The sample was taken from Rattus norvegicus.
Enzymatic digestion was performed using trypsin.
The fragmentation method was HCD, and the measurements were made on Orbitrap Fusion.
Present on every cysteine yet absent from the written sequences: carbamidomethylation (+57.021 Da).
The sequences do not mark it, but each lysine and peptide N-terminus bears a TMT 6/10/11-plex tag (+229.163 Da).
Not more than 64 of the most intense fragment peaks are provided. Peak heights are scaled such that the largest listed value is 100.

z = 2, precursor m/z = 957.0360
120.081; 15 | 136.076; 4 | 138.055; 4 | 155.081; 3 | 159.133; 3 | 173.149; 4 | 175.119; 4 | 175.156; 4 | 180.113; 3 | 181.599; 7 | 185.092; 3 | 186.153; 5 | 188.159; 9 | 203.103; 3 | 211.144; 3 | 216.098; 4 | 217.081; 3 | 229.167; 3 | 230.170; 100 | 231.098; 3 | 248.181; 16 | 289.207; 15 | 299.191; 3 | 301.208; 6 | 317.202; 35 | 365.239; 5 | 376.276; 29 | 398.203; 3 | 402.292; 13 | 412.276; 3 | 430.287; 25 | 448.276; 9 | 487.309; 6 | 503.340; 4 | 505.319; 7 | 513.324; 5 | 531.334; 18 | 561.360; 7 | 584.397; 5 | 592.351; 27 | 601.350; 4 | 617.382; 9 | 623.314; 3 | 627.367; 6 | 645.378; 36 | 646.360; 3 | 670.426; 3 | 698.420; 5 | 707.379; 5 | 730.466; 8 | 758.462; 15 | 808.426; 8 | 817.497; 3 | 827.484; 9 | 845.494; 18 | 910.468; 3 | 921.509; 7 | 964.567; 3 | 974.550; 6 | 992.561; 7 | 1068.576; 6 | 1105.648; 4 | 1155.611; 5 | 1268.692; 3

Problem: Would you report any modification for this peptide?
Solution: No modifications to list.

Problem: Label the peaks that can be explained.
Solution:
y1+ +K: 376.276
y2+ +E: 505.319
y3+ +S: 592.351
y4+ +D: 707.379
y5+ +T: 808.426
y6+ +L: 921.509
y7+ +F: 1068.576
y8+ +S: 1155.611
y9+ +L: 1268.692
b1+ +S: 317.202
b2+ +L: 430.287
b3+ +T: 531.334
b4+ +N: 645.378
b5+ +L: 758.462
b6+ +S: 845.494
b7+ +F: 992.561
b8+ +L: 1105.648
y2-H2O+: 487.309
b2-H2O+: 412.276
b3-H2O+: 513.324
b4-H2O+: 627.367
b6-H2O+: 827.484
b7-H2O+: 974.550
a1+: 289.207
a2+: 402.292
a3+: 503.340
a4+: 617.382
a5+: 730.466
a6+: 817.497
a7+: 964.567
internal-TN: 216.098
internal-TD: 217.081
Imm-F: 120.081
whole tag: 230.170

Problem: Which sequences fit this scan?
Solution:
- SLTNLSFLTDSEK | near certain, 99%

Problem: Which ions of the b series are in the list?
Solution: b1, b2, b3, b4, b5, b6, b7 and b8.

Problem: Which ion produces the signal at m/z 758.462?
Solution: Assignment for m/z 758.462: b5+, i.e. the first 5 residues (SLTNL), charge 1+.

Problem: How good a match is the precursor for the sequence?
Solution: The error is +0.8 ppm relative to the theoretical m/z of 957.0352.

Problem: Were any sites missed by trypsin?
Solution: No.